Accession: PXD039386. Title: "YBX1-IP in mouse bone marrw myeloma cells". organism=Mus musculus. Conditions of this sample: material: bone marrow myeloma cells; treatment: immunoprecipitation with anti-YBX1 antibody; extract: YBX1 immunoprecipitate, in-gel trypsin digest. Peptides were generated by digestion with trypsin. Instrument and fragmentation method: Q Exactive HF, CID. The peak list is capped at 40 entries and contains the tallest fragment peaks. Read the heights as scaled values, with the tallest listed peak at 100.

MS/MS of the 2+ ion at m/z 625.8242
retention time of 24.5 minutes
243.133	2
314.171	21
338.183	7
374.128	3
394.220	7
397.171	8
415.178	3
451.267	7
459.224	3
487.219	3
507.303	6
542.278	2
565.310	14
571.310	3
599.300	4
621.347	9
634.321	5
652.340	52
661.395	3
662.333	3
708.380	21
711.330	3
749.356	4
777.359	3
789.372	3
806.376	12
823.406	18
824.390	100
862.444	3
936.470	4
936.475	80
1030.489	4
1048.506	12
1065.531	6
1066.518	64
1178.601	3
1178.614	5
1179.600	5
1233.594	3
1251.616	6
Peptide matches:
#1 ALELD(cam)SNLYR [probable, 90%]
Modifications: carbamidomethylation on D5 | Chemical formula: C54H87N15O19 | Calculated mass: 1249.6303 Da | Mass error: +2.9 ppm | Share of listed intensity explained: 59% | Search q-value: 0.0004
Explained peaks:
y6	824.390
y8	1066.518
y5	652.340
b3	314.171
y4	565.310
y8-H2O	1048.506
y6-H2O	806.376
y3	451.267
y2	338.183
y9	1179.600
b5	599.300
D(cam)SN internal	374.128
a5	571.310
LE internal	243.133